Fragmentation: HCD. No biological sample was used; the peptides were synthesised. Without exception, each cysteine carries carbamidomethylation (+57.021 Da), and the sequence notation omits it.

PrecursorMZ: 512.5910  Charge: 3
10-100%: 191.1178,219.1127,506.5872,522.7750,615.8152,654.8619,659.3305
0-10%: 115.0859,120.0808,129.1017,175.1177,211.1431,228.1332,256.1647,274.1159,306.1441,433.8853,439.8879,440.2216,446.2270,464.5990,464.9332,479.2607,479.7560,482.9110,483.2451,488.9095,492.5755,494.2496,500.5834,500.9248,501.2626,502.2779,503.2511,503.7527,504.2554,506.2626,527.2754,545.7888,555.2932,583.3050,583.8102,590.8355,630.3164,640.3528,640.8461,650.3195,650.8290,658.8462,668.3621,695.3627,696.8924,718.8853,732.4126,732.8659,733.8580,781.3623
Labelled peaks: 175.1177 -> y1, 479.2607 -> y8^2+, 522.7750 -> y9^2+, 615.8152 -> y10^2+, 659.3305 -> y11^2+, 439.8879 -> y11^3+, 732.8659 -> y12^2+, 488.9095 -> y12^3+, 219.1127 -> b2, 306.1441 -> b3, 650.3195 -> y11-18^2+, 191.1178 -> a2, 506.5872 -> p-18^3+, 274.1159 -> internal-SW, 120.0808 -> imm F, 440.2216 -> y11^3+ 13C
Call: AFSWSSSLTEHKR
Reliability: 0.99
Next best: n/a
Modified residues: none
Mass error: -1.1 ppm
Explained intensity: 69%